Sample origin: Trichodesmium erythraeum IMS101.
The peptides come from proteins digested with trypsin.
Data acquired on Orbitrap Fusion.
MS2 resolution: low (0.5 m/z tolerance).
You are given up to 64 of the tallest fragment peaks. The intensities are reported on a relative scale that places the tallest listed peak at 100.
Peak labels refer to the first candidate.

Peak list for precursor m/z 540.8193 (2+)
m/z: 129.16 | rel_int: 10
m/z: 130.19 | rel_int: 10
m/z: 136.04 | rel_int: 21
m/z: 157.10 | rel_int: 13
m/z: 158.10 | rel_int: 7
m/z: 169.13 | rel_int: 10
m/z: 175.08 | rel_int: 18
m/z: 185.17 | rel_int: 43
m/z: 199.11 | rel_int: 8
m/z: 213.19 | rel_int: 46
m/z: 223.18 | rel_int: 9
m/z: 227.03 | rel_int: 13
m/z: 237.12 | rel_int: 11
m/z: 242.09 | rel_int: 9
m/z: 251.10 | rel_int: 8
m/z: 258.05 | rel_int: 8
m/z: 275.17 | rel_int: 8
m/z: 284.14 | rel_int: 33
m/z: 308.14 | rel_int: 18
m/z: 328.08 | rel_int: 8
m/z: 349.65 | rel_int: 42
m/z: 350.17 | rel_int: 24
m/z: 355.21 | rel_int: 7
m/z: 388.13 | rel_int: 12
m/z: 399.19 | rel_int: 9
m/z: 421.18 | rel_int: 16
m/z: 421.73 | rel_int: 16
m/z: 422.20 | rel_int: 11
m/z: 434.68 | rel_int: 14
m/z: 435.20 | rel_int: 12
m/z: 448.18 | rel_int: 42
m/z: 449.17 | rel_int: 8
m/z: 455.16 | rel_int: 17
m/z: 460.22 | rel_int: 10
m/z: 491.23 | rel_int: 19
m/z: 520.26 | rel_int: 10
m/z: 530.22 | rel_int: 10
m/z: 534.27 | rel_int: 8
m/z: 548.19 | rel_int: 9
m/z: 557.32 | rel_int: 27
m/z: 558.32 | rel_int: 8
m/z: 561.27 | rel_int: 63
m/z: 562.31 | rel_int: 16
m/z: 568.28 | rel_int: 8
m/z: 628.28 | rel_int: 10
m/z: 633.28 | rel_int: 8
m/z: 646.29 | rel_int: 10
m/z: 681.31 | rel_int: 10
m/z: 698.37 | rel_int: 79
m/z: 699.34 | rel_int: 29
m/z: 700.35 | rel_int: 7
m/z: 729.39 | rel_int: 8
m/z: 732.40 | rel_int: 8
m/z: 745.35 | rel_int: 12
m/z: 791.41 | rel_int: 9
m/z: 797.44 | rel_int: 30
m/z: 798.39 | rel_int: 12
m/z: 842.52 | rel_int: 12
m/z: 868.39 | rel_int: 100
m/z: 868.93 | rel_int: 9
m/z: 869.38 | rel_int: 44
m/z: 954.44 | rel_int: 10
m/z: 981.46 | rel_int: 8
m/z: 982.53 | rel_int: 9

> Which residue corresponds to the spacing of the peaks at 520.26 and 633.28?
The residue matching the gap of 113.02 is leucine or isoleucine (L/I), residue mass 113.08.

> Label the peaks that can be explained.
y1+ +R 175.08, y3+ +WS 448.18, y4+ +I 561.27, y5+ +H 698.37, y5++ 349.65, y6+ +V 797.44, y6++ 399.19, y7+ +A 868.39, y7++ 434.68, y8+ +L 981.46, y8++ 491.23, b2+ +VL 213.19, b3+ +A 284.14, b5+ +VH 520.26, b6+ +I 633.28, y1-H2O+ 157.10, y5-NH3+ 681.31, a2+ 185.17, a4+ 355.21, a7+ 791.41, y3+ 13C 449.17, y4+ 13C 562.31, y5+ 13C 699.34, y6+ 13C 798.39

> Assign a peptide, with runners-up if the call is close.
VLAVHIWSR
Assignment confidence: 99%

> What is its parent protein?
Coproporphyrinogen III oxidase (Tery_2218, Q112X7), residues 413 to 421.

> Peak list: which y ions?
y1, y3, y4, y5, y6, y7 and y8.